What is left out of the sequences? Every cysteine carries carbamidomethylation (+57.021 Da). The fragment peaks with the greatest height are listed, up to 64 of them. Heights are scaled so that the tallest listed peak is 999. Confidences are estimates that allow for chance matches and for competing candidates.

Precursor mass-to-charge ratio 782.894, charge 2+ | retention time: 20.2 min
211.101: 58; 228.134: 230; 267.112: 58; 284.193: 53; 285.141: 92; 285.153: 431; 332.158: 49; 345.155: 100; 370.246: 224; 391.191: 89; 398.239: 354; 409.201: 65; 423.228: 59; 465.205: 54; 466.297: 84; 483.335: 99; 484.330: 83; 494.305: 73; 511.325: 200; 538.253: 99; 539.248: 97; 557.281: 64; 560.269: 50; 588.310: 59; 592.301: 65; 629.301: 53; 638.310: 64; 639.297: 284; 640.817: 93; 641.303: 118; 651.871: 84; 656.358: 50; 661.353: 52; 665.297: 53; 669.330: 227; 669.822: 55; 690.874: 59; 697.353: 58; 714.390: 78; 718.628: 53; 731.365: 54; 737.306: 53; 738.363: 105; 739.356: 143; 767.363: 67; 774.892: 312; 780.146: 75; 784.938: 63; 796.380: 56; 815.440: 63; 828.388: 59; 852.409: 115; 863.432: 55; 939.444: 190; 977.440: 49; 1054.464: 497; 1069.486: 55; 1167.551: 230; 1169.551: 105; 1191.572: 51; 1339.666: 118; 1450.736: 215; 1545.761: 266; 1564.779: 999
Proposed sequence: NLGLLDSNVTDFEK, firm
Mods: none
Intensity explained: 56%
Protein match: Histone chaperone RTT106 (RTT106, P40161)
Protein positions: 171-184
Measured neutral mass: 1563.773 Da
Peak labels: b2 = 228.134; b3 = 285.153; a4 = 370.246; b4 = 398.239; y3 = 423.228; b5-NH3 = 494.305; b5 = 511.325; y4 = 538.253; y5 = 639.297; y11++ = 640.817; y12++ = 669.330; y6 = 738.363; y7 = 852.409; y8 = 939.444; y9 = 1054.464; y10 = 1167.551; y13 = 1450.736; p = 1564.779

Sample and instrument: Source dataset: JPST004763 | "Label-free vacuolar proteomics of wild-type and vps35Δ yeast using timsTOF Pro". The biological material was derived from Saccharomyces cerevisiae. Sample details: strain: BY4741; material: isolated vacuoles; genotype: vps35 deletion; time: stationary phase. Proteolytic enzyme: trypsin. Tandem mass spectra were obtained on timsTOF Pro.